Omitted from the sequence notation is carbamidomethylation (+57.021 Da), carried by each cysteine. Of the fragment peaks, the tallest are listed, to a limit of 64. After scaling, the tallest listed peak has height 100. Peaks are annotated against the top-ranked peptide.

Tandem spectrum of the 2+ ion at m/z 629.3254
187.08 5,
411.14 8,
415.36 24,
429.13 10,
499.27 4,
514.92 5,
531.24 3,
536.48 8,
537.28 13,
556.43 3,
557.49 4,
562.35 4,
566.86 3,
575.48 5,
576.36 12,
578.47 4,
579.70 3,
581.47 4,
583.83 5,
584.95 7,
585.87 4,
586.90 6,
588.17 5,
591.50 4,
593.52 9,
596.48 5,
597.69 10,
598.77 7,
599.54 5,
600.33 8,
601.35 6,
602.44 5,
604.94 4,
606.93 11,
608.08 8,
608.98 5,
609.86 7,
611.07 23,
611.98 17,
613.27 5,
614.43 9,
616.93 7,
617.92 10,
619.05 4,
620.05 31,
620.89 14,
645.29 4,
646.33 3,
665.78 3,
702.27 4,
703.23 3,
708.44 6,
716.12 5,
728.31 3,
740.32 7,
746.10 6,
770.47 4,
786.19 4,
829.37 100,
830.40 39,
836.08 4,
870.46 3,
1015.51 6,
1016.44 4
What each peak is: {"b4-H2O+": 411.14, "y8++": 415.36, "b4+": 429.13, "y5+": 531.24, "b6+": 613.27, "prec-H2O++": 620.05, "y6+": 645.29, "y8+": 829.37, "y8+ M+1": 830.40, "y10+": 1015.51, "y10+ M+1": 1016.44}
Best candidate: ELGEPSNSAVVR, probability 35%; none of these, probability 65%
Observed mass: 1256.636 Da

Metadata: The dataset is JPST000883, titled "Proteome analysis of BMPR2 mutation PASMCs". The sample is from Mus musculus. Sample conditions: material: pulmonary artery smooth muscle cells; genotype: BMPR2 mutant, PERK conditional knockout; treatment: hypoxia. The peptides result from digestion with trypsin. The measurements were made on Orbitrap Fusion ETD. MS2 resolution: low (0.5 m/z tolerance).